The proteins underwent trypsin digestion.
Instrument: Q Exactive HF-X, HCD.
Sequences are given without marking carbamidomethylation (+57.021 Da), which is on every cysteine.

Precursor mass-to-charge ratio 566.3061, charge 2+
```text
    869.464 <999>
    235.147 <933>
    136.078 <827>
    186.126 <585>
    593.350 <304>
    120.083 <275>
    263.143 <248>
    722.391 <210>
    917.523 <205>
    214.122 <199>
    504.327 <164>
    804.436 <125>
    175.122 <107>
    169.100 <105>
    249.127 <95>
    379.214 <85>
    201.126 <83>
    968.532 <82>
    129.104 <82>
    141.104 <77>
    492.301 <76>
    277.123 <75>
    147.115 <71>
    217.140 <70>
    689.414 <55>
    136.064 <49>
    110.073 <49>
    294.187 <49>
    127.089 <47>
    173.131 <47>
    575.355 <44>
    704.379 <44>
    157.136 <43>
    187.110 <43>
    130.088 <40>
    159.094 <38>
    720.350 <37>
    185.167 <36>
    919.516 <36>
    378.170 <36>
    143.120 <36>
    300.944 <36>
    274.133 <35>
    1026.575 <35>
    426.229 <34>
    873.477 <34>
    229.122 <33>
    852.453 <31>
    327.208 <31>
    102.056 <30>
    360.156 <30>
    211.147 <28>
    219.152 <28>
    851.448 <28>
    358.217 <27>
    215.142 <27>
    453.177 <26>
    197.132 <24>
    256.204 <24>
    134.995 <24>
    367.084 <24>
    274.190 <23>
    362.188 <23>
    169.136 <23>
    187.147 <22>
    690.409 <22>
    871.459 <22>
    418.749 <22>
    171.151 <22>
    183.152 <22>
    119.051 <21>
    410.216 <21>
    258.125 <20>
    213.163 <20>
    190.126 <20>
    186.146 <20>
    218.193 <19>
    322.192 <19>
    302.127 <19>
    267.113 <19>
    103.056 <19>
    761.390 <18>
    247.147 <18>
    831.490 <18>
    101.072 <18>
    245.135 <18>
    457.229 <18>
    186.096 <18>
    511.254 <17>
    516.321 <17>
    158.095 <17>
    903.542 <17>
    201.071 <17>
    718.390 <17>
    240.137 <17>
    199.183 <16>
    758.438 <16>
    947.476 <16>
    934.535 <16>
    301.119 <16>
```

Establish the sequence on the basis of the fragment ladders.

In neutral form, the 2+ precursor at m/z 566.3061 has a mass of 1130.598 Da.

y ladder, starting at 19.018 for water plus a proton, read from the C-terminus:
y1 175.122: +156.104 = R
y2 322.192: +147.070 = F
y3 379.214: +57.022 = G
y4 492.301: +113.087 = L/I
y5 593.350: +101.049 = T
y6 722.391: +129.041 = E
y7 869.464: +147.073 = F
y8 968.532: +99.068 = V
Taking the last y ion from MH+ leaves 163.07 = Y

b ions, from the N-terminus, starting at a proton (1.007):
b2 263.143: +262.136 = a gap, perhaps V + Y
b3 410.216: +147.073 = F

The matched peptide is YVFETLGFR, calculated mass 1130.576 Da. Telling L from I takes more than these masses.

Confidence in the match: 0.99
Fragment ions: 175.122 is y1 | 322.192 is y2 | 379.214 is y3 | 492.301 is y4 | 593.350 is y5 | 722.391 is y6 | 869.464 is y7 | 968.532 is y8 | 263.143 is b2 | 410.216 is b3 | 158.095 is y1-NH3 | 362.188 is y3-NH3 | 704.379 is y6-H2O | 851.448 is y7-H2O | 426.229 is y7-H2O(2+) | 245.135 is b2-H2O | 235.147 is a2 | 187.147 is internal TL-CO | 197.132 is internal TL-H2O | 215.142 is internal TL | 219.152 is internal VF-CO | 247.147 is internal VF | 249.127 is internal FE-CO | 277.123 is internal FE | 378.170 is internal FET | 102.056 is Imm-E | 120.083 is Imm-F | 136.078 is Imm-Y